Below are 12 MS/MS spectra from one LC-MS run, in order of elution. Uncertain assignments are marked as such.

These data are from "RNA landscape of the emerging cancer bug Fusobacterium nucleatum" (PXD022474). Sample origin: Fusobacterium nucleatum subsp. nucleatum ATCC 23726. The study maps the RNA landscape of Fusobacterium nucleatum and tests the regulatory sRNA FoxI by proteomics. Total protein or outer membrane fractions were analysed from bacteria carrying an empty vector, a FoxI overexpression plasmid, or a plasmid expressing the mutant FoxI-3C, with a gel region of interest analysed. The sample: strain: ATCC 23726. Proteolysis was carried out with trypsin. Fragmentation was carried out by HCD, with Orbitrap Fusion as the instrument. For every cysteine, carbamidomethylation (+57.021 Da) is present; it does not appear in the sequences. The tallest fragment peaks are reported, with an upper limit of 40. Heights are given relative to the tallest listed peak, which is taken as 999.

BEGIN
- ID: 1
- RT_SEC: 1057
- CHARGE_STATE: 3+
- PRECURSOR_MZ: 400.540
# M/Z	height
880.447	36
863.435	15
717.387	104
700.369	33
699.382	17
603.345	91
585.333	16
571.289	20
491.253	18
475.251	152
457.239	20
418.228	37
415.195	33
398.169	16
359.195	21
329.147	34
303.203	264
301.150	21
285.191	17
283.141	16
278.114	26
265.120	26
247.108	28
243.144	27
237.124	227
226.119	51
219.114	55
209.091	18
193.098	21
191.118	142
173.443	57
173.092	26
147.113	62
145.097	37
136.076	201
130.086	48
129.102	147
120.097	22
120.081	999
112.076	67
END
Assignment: FATYNKGDK[Formyl]K
Match probability: 0.90
Not ruled out: -
Elemental formula: C54H82N14O17; Share of listed intensity explained: 91%; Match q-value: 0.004
Ion assignments: 120.081 -> imm(F); 303.203 -> y2; 237.124 -> TY-CO internal; 136.076 -> imm(Y); 475.251 -> y4; 129.102 -> y1-H2O; 191.118 -> a2; 717.387 -> y6; 603.345 -> y5; 147.113 -> y1; 219.114 -> b2; 130.086 -> y1-NH3; 418.228 -> y3; 145.097 -> AT-CO internal; 880.447 -> y7; 329.147 -> GDK[Formyl] internal; 415.195 -> NKGD internal; 700.369 -> y6-NH3; 247.108 -> TY-H2O internal; 243.144 -> NK internal; 278.114 -> YN internal; 173.092 -> AT internal; 265.120 -> TY internal; 301.150 -> KGD internal; 359.195 -> y6²⁺; 457.239 -> y4-H2O; 491.253 -> y8²⁺; 699.382 -> y6-H2O; 285.191 -> y2-H2O; 585.333 -> y5-H2O; 863.435 -> y7-NH3

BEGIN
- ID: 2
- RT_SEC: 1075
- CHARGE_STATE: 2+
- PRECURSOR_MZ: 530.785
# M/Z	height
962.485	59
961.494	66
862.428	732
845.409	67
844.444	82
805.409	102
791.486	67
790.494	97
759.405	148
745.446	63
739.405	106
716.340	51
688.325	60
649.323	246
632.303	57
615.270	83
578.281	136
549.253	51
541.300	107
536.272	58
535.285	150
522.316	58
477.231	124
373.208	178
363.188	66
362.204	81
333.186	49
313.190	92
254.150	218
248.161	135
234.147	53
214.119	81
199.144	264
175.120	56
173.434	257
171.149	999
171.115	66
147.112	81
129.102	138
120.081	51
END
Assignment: VVGGVATNN[Deamidated]TK
Match probability: 0.60
Not ruled out: VVGGVATN[Deamidated]NTK (0.35)
Positional isomers that this scan does not fully resolve.
Ion assignments (first sequence): 171.149 -> a2; 862.428 -> y9; 199.144 -> b2; 649.323 -> y6; 129.102 -> y1-H2O; 578.281 -> y5; 248.161 -> y2; 477.231 -> y4; 805.409 -> y8; 313.190 -> b4; 147.112 -> y1; 214.119 -> VGG internal; 845.409 -> y9-NH3; 363.188 -> y3; 961.494 -> y10

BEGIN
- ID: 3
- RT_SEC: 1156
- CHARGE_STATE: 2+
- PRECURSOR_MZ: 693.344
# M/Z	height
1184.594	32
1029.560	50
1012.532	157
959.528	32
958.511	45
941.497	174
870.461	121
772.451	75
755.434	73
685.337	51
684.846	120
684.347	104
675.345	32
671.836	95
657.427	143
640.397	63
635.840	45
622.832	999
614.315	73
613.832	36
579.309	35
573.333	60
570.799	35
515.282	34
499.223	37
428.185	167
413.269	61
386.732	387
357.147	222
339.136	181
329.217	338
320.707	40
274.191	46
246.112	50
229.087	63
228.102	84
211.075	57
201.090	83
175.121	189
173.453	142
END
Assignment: [Delta:H(2)C(2)]-DSQAADDQVRVR
Match probability: 0.90
Not ruled out: -
Share of listed intensity explained: 79%; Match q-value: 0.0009
Ion assignments: 622.832 -> y11²⁺; 386.732 -> y6²⁺; 357.147 -> b3; 175.121 -> y1; 339.136 -> b3-H2O; 941.497 -> y8-NH3; 428.185 -> b4; 1012.532 -> y9-NH3; 657.427 -> y5; 870.461 -> y7-NH3; 684.846 -> precursor-NH3²⁺; 684.347 -> precursor-H2O²⁺; 201.090 -> a2; 772.451 -> y6; 614.315 -> y11-NH3²⁺; 755.434 -> y6-NH3; 229.087 -> b2; 640.397 -> y5-NH3; 413.269 -> y3-NH3; 211.075 -> b2-H2O; 1029.560 -> y9; 274.191 -> y2; 958.511 -> y8; 499.223 -> b5; 613.832 -> y11-H2O²⁺; 570.799 -> y10-NH3²⁺; 579.309 -> y10²⁺; 515.282 -> y9²⁺

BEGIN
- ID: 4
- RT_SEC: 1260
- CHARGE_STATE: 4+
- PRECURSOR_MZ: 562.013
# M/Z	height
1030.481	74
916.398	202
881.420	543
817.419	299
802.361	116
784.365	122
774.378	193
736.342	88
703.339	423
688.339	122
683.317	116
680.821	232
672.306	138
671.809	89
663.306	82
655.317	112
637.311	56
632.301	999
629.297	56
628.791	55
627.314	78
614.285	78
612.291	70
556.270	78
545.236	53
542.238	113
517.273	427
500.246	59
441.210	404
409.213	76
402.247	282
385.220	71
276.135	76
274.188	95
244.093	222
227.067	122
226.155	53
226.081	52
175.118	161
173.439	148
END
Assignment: [Delta:H(2)C(2)]-NYHTLM[Oxidation]NPKDSQAADDQVR
Match probability: 0.85
Not ruled out: -
Share of listed intensity explained: 63%; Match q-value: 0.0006
Ion assignments: 632.301 -> y5; 517.273 -> y4; 703.339 -> y6; 402.247 -> y3; 244.093 -> DQ internal; 916.398 -> b7; 774.378 -> y7; 175.118 -> y1; 672.306 -> b11²⁺; 802.361 -> b6; 542.238 -> b4; 655.317 -> b5; 274.188 -> y2; 736.342 -> b12²⁺; 663.306 -> b11-H2O²⁺; 627.314 -> PKDSQA internal; 614.285 -> y5-H2O; 556.270 -> PKDSQ internal; 276.135 -> a2; 385.220 -> y3-NH3; 500.246 -> y4-NH3; 629.297 -> b10²⁺ M+1; 637.311 -> b5-H2O; 628.791 -> b10²⁺; 226.155 -> PK internal

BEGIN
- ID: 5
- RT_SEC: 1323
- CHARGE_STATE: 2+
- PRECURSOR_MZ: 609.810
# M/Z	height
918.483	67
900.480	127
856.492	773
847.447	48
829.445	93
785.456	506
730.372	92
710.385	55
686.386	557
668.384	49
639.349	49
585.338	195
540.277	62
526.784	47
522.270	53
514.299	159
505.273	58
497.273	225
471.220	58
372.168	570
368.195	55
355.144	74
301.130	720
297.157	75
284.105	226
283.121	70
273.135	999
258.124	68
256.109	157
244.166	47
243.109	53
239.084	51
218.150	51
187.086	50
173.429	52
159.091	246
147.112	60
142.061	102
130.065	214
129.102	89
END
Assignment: NWAVN[Deamidated]AESKAK
Match probability: 0.50
Not ruled out: -
Ion assignments: 273.135 -> a2; 301.130 -> b2; 372.168 -> b3; 159.091 -> imm(W); 284.105 -> b2-NH3; 900.480 -> y9-H2O; 829.445 -> y8-H2O; 730.372 -> y7-H2O; 129.102 -> y1-H2O; 355.144 -> b3-NH3; 283.121 -> b2-H2O; 258.124 -> WA internal; 918.483 -> y9; 147.112 -> y1; 218.150 -> y2; 847.447 -> y8

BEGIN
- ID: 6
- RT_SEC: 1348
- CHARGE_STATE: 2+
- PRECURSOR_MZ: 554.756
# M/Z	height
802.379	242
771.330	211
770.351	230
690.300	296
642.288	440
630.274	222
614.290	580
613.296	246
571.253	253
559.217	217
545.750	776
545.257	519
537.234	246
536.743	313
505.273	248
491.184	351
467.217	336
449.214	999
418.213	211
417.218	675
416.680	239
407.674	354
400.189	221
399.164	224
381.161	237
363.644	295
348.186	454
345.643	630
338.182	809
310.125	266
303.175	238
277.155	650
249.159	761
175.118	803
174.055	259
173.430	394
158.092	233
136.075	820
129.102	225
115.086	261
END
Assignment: unidentified

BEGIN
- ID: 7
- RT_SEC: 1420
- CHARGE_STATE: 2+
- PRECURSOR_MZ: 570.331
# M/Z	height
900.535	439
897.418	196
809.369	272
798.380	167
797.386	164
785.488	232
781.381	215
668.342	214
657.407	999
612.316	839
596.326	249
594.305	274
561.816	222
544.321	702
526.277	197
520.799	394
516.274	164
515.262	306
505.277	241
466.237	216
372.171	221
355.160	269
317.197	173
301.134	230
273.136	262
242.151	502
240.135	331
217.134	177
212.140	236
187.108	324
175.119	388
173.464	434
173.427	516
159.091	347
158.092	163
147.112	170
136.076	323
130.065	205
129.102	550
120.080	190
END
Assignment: [Delta:H(2)C(2)]-VNDKLNLAAR
Match probability: 0.70
Not ruled out: -
Ion assignments: 657.407 -> y6; 544.321 -> y5; 900.535 -> y8; 175.119 -> y1; 240.135 -> b2; 355.160 -> b3; 212.140 -> a2; 785.488 -> y7; 561.816 -> precursor-NH3²⁺; 466.237 -> b4-NH3; 317.197 -> y3; 158.092 -> y1-NH3

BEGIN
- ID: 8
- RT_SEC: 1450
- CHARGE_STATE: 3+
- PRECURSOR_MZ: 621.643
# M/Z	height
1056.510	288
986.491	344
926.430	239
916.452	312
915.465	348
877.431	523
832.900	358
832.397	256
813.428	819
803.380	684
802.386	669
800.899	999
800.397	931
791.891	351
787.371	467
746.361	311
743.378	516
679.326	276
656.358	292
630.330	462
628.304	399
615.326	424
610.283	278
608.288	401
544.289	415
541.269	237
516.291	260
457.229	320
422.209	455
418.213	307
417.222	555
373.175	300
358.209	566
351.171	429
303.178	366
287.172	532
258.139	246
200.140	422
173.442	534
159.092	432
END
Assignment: AKNWRW[Oxidation]QPTAWAGM[Oxidation]K
Match probability: 0.60
Not ruled out: AKNW[Oxidation]RWQPTAWAGM[Oxidation]K (0.15)
Positional isomers that this scan does not fully resolve.
Ion assignments (first sequence): 800.899 -> y13-CH4SO²⁺ M+1; 800.397 -> y13-CH4SO²⁺; 813.428 -> y8-CH4SO; 358.209 -> y4-CH4SO; 287.172 -> y3-CH4SO; 877.431 -> y8; 422.209 -> y4; 159.092 -> imm(W); 351.171 -> y3; 615.326 -> y6-CH4SO; 200.140 -> b2; 544.289 -> y5-CH4SO; 608.288 -> y5; 832.900 -> y13²⁺ M+1; 986.491 -> b7; 457.229 -> NWR internal; 656.358 -> b5; 679.326 -> y6; 832.397 -> y13²⁺

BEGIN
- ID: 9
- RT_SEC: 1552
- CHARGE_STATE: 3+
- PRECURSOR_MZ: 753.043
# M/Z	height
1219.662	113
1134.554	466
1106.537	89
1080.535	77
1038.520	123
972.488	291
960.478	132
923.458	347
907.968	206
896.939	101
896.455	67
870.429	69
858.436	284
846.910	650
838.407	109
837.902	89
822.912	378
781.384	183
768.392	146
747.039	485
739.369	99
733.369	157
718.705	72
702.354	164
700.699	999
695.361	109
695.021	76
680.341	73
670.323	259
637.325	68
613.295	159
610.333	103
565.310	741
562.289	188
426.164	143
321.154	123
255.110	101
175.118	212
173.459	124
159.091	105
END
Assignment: [Acetyl]-DREVAPAWRPNGSVDVQYR
Match probability: 0.50
Not ruled out: -
Ion assignments: 700.699 -> y18³⁺; 565.310 -> y4; 846.910 -> b15²⁺; 747.039 -> precursor-H2O³⁺; 1134.554 -> y10; 822.912 -> y14²⁺; 923.458 -> y8; 972.488 -> y17²⁺; 858.436 -> y15²⁺; 175.118 -> y1; 907.968 -> y16²⁺; 562.289 -> b9²⁺; 781.384 -> b7; 613.295 -> b5; 426.164 -> b3-NH3; 960.478 -> b17²⁺; 321.154 -> y2-NH3; 838.407 -> b15-H2O²⁺ M+1; 159.091 -> imm(W); 837.902 -> b15-H2O²⁺; 1106.537 -> b9-NH3; 680.341 -> y5; 637.325 -> y11-NH3²⁺

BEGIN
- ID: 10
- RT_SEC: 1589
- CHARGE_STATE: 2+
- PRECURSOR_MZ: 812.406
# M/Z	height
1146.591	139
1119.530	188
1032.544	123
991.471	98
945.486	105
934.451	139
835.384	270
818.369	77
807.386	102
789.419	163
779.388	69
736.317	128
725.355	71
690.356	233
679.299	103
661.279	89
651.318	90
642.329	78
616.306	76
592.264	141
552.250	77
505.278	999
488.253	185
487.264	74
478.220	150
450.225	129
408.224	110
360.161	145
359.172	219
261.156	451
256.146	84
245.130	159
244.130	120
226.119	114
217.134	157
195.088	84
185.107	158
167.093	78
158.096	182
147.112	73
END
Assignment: [Delta:H(2)C(2)]-WAGHNSGVVGQPFNK
Match probability: 0.90
Not ruled out: -
Share of listed intensity explained: 88%; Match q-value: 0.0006
Ion assignments: 505.278 -> y4; 261.156 -> y2; 835.384 -> b8; 690.356 -> y6; 359.172 -> PFN internal; 1119.530 -> b11; 488.253 -> y4-NH3; 789.419 -> y7; 245.130 -> PF internal; 185.107 -> a1; 217.134 -> PF-CO internal; 478.220 -> b4; 592.264 -> b5; 934.451 -> b9; 1146.591 -> y11; 450.225 -> a4; 736.317 -> b7; 1032.544 -> y10; 244.130 -> y2-NH3; 226.119 -> QP internal; 408.224 -> y3; 679.299 -> b6; 807.386 -> a8; 991.471 -> b10; 661.279 -> b6-H2O; 256.146 -> a2; 195.088 -> GH internal; 167.093 -> GH-CO internal; 642.329 -> y12²⁺; 818.369 -> b8-NH3; 616.306 -> y5-NH3; 487.264 -> y4-H2O; 147.112 -> y1

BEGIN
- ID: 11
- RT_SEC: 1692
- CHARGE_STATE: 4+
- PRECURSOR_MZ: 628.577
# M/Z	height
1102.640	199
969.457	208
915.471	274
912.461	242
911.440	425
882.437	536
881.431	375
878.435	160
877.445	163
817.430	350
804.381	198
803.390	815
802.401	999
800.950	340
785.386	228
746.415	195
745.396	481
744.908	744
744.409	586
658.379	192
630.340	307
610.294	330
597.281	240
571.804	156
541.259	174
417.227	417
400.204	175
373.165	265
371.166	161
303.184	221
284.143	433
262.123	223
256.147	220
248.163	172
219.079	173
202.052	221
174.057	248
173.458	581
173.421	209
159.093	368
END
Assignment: KEDPASPWLGDNVN[Deamidated]AGRLQTLTK
Match probability: 0.60
Not ruled out: KEDPASPWLGDNVNAGRLQ[Deamidated]TLTK (0.15); KEDPASPWLGDN[Deamidated]VNAGRLQTLTK (0.05)
Positional isomers that this scan does not fully resolve.
Ion assignments (first sequence): 744.908 -> y14²⁺ M+1; 744.409 -> y14²⁺; 911.440 -> b8; 159.093 -> imm(W); 800.950 -> y15²⁺; 610.294 -> b6-H2O; 1102.640 -> y10; 658.379 -> y12²⁺; 541.259 -> b5; 248.163 -> y2

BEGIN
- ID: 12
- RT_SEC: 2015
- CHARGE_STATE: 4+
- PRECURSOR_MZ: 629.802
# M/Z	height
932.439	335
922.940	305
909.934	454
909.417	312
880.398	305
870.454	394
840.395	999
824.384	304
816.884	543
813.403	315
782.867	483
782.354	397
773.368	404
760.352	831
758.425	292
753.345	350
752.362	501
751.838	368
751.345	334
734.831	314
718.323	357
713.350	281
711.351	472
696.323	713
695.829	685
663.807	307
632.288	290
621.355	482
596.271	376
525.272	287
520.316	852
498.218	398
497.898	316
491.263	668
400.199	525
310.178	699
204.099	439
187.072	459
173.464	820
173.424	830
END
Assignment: KSQFYGEIEAYLYQHTPLYK plus a calcium ion in place of two protons (+37.947 Da), site not determined
Match probability: 0.40
Not ruled out: -
Ion assignments: 840.395 -> b7; 520.316 -> y4; 310.178 -> y2; 491.263 -> b4; 621.355 -> y5; 711.351 -> b6; 773.368 -> y12-H2O²⁺; 782.354 -> y12²⁺; 922.940 -> y15-H2O²⁺; 758.425 -> y6; 525.272 -> y8²⁺